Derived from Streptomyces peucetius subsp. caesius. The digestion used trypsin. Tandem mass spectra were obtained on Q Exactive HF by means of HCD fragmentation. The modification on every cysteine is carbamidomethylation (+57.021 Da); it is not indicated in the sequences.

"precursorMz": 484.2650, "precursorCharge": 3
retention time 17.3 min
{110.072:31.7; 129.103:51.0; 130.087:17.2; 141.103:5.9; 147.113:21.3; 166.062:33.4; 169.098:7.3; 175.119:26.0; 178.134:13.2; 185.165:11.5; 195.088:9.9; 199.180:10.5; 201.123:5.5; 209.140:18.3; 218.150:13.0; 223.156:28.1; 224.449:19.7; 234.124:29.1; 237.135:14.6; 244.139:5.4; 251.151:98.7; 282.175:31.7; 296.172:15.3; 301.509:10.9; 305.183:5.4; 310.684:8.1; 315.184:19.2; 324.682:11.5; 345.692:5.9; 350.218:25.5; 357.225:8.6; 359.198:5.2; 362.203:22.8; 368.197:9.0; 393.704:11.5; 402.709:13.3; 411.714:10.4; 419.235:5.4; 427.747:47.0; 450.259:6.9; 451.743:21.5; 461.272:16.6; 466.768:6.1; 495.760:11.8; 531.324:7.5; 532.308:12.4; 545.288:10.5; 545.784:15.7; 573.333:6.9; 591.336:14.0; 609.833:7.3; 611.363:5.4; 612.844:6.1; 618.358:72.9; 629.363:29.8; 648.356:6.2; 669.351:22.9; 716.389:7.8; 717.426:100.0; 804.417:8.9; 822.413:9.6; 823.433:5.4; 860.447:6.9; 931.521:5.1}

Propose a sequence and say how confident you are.
ISRPHGSSPAVGSAK 99%

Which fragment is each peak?
immonium H 110.072; y1-H2O 129.103; y1-NH3 130.087; y1 147.113; b2 201.123; y2 218.150; b5(2+) 296.172; y3 305.183; y7(2+) 315.184; b6(2+) 324.682; b3 357.225; b7-H2O(2+) 359.198; y4 362.203; b7(2+) 368.197; y9-NH3(2+) 393.704; b8-H2O(2+) 402.709; b8(2+) 411.714; y5 461.272; b10(2+) 495.760; y6 532.308; b11(2+) 545.288; b5-H2O 573.333; b5 591.336; y7 629.363; b6 648.356; y14(2+) 669.351; y8 716.389; b8-H2O 804.417; b8 822.413; y10 860.447

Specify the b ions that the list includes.
b2, b3, b5, b6, b7, b8, b10 and b11.

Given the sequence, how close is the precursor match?
Against the calculated m/z of 484.2636, the error is +3.0 ppm.